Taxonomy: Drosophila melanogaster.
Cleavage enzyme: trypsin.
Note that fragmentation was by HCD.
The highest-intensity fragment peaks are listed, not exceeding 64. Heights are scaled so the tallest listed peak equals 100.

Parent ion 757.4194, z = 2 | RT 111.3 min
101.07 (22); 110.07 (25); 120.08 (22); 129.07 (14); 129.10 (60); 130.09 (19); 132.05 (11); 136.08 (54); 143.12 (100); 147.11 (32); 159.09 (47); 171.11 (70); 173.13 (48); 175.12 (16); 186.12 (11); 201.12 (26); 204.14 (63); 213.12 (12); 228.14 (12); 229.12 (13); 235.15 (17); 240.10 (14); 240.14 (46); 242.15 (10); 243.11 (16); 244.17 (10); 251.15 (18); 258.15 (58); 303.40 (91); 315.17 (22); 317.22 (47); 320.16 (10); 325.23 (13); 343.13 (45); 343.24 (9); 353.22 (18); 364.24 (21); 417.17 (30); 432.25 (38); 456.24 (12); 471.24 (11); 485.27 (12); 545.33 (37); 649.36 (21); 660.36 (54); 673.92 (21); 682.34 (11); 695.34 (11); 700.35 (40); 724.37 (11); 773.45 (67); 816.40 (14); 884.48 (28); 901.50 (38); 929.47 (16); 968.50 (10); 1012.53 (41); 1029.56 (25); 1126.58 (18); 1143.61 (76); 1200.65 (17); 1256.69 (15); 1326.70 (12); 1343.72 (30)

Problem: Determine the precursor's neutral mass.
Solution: That works out to 1512.824 Da: (m/z − 1.00728) × 2.

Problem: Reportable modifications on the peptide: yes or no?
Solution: No modification to report.

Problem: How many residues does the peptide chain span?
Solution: 14 amino acid residues.

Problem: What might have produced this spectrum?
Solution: AVSLNQQLDLDLGK 99%

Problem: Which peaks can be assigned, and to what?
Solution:
143.12 → a2
1143.61 → y10
171.11 → b2
773.45 → y7
204.14 → y2
129.10 → y1-H2O
258.15 → b3
660.36 → y6
173.13 → internal SL-CO
317.22 → y3
240.14 → b3-H2O
1012.53 → y9-NH3
901.50 → y8
432.25 → y4
545.33 → y5
147.11 → y1
1343.72 → y12
884.48 → y8-NH3
201.12 → internal SL
1029.56 → y9
101.07 → imm. Q
315.17 → internal SLN
130.09 → y1-NH3
353.22 → b4-H2O
1126.58 → y10-NH3
243.11 → internal NQ
1256.69 → y11
229.12 → internal LD
485.27 → b5
1326.70 → y12-NH3
228.14 → internal LN
724.37 → b7-NH3
186.12 → y2-H2O
242.15 → internal QL